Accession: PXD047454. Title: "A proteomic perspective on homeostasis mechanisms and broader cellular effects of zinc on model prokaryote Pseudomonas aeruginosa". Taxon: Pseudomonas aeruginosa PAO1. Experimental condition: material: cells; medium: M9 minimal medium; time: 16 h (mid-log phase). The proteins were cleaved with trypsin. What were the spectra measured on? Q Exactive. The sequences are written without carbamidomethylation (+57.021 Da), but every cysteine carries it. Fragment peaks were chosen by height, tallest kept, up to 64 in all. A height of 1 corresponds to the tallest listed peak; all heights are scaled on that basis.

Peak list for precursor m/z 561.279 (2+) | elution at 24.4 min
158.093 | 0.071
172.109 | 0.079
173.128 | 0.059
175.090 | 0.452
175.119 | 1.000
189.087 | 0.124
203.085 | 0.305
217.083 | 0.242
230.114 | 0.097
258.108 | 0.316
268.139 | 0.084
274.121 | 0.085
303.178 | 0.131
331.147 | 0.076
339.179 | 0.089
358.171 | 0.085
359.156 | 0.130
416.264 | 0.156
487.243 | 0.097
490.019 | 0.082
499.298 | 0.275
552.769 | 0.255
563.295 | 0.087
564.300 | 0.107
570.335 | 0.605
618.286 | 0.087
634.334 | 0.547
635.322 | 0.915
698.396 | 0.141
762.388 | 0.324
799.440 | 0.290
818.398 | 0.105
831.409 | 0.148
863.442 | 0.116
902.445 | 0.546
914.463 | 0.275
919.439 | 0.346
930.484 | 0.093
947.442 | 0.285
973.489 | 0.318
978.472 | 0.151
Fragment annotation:
- 175.119: y1
- 635.322: y5
- 203.085: b2
- 274.121: b3
- 331.147: b4
- 487.243: b5
- 818.398: b8
- 947.442: b9
- 158.093: y1-NH3
- 358.171: y3-NH3
- 618.286: y5-NH3
- 831.409: y7-NH3
- 902.445: y8-NH3
- 973.489: y9-NH3
- 175.090: a2
- 552.769: parent-NH3++
What it could be:
* MAAGRPYAER (99%)
Modifications: none; Elemental formula: C47H76N16O14S; Monoisotopic mass: 1120.5448 Da; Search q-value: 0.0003; From protein: ATP synthase gamma chain (atpG, Q9HT19); Location: 39-48; Taxon: Pseudomonas aeruginosa